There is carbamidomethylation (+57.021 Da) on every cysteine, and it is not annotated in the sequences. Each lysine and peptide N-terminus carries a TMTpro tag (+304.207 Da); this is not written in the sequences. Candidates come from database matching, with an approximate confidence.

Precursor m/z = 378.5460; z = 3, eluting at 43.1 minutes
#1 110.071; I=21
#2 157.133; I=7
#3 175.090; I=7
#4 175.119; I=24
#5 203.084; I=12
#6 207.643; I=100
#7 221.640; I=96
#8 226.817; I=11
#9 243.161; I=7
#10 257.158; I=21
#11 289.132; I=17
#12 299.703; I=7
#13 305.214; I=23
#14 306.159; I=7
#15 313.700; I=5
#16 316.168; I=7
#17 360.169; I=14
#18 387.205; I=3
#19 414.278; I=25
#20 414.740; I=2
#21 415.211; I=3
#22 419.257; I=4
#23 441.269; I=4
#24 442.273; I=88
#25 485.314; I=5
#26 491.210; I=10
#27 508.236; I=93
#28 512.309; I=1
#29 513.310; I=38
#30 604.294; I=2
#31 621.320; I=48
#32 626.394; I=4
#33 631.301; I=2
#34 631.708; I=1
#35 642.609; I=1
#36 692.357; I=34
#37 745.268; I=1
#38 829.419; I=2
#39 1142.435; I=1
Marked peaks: 175.119 y1 | 306.159 y2 | 508.236 y4 | 621.320 y5 | 692.357 y6 | 442.273 b1 | 221.640 b1 2+ | 513.310 b2 | 257.158 b2 2+ | 626.394 b3 | 313.700 b3 2+ | 414.740 b5 2+ | 289.132 y2-NH3 | 360.169 y3-NH3 | 491.210 y4-NH3 | 604.294 y5-NH3 | 414.278 a1 | 485.314 a2 | 175.090 internal MA-CO | 203.084 internal MA | 316.168 internal ALM | 387.205 internal ALMA | 110.071 imm(H) | 305.214 tag ion
Sequence: HALMAMR [0.98]
Formula: C42[13C]7H85N13[15N]2O11S2 | Calculated monoisotopic mass: 1132.6170 Da | Error: -0.7 ppm | Intensity explained: 80% | Protein's organism: Bdellovibrio bacteriovorus | Order not fixed by the main ion series: M4-A5

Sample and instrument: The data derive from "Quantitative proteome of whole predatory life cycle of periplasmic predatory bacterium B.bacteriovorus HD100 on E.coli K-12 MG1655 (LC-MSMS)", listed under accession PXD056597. The sample material stems from Bdellovibrio bacteriovorus HD100. The sample: strain: HD100 and K-12 MG1655; material: cell pellet; genotype: wild type; medium: Ca/HEPES buffer. Digest: trypsin. MS/MS acquired on Orbitrap Fusion Lumos.